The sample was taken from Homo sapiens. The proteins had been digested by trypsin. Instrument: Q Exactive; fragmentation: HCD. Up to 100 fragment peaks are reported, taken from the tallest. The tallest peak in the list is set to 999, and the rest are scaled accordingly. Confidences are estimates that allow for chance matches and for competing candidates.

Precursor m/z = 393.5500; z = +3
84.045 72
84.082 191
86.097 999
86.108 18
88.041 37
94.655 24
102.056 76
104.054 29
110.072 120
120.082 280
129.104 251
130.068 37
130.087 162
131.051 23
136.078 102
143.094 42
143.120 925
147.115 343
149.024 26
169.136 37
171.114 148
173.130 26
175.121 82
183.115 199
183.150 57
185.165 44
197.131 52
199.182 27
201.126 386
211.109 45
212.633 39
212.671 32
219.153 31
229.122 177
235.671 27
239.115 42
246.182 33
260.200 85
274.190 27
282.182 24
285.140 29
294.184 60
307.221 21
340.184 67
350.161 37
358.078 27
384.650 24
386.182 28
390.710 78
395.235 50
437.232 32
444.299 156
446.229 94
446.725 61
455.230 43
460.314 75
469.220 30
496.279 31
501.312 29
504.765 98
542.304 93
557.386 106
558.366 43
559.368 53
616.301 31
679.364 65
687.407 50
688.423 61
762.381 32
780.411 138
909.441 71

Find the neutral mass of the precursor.
The m/z less the proton mass (1.00728), all multiplied by 3, is 1177.628 Da.

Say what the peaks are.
{"84.045": "E-18 immonium", "84.082": "K-17 immonium", "86.097": "L/I immonium", "102.056": "E immonium", "110.072": "H immonium", "120.082": "F immonium", "129.104": "y1-18", "130.087": "y1-17", "143.120": "a2", "147.115": "y1", "171.114": "b2", "201.126": "int VE-28", "211.109": "int VE-18", "229.122": "int VE", "239.115": "int TH", "285.140": "int HF", "294.184": "y2", "340.184": "y5^2", "390.710": "y6^2", "395.235": "y3", "446.229": "y7-18^2", "455.230": "y7^2", "504.765": "y8^2", "542.304": "y4", "679.364": "y5", "780.411": "y6", "909.441": "y7"}

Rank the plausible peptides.
GIVETHFTFK
Probability correct: 0.99

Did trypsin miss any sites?
There are none.